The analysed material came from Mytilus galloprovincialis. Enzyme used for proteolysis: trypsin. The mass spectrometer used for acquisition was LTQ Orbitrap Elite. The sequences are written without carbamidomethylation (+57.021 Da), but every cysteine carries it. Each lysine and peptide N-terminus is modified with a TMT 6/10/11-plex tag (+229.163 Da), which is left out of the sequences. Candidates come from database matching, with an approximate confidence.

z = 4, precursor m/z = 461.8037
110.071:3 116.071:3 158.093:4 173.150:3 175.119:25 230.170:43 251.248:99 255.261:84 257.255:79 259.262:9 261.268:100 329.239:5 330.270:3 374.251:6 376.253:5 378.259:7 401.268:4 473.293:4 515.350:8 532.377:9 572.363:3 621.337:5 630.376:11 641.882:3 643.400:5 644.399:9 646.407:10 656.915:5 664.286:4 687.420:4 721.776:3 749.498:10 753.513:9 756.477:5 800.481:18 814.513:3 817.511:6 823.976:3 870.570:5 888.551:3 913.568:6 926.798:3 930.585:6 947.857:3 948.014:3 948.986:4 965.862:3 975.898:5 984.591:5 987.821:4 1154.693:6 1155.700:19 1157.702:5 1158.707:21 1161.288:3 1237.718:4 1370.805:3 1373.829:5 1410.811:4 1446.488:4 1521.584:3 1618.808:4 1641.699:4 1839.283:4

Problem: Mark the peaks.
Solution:
mz,ion
175.119,y1
532.377,y2
817.511,y5
930.585,y6
1158.707,y8
329.239,b1
401.268,b3++
656.915,b8++
158.093,y1-NH3
515.350,y2-NH3
630.376,y3-NH3
800.481,y5-NH3
913.568,y6-NH3
230.170,tag ion

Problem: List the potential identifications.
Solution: VKDLLGLDKR
Chance of being right: 99%

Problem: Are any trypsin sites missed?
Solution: The enzyme failed to cut after K2 and K9, giving a count of 2.

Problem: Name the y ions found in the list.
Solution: y1, y2, y5, y6 and y8.